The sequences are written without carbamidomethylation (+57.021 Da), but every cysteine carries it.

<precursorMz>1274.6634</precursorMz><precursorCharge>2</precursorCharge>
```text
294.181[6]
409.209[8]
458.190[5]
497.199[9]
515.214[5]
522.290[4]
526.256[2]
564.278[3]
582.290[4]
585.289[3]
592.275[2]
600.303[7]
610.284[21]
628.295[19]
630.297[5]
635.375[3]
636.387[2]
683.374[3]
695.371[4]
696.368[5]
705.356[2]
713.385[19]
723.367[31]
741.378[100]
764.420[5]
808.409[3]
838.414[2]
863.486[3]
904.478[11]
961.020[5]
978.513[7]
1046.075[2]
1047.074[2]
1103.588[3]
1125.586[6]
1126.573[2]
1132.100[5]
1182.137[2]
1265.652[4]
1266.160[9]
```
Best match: EGVGN[+0.9840]GLIPGNSTLIFDVELLDFK
Certainty: tentative, 50%
Not ruled out: EGVGN[+0.9840]GLIPGNSTLLFDVELLDFK - tentative, 50%
Mass alone cannot separate the I and L versions.
Annotation (first sequence): y2 (294.181); y3 (409.209); b5 (458.190); b6-H2O (497.199); b6 (515.214); y4 (522.290); a7 (600.303); b7-H2O (610.284); b7 (628.295); y5 (635.375); a8 (713.385); b8-H2O (723.367); b8 (741.378); y6 (764.420); y7 (863.486); y16^2 (904.478); y17^2 (961.020); y8 (978.513); y19^2 (1046.075); y20^2 (1103.588); y9 (1125.586); y21^2 (1132.100); precursor-H2O^2 (1265.652); precursor-NH3^2 (1266.160)

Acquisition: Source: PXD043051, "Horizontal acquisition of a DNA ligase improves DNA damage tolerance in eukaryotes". The sample material stems from Adineta vaga. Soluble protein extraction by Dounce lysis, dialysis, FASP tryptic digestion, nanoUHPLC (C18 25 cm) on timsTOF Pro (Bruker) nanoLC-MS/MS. Sample details: material: whole animal soluble protein extract. Protease for the digest: trypsin. Instrument: timsTOF Pro.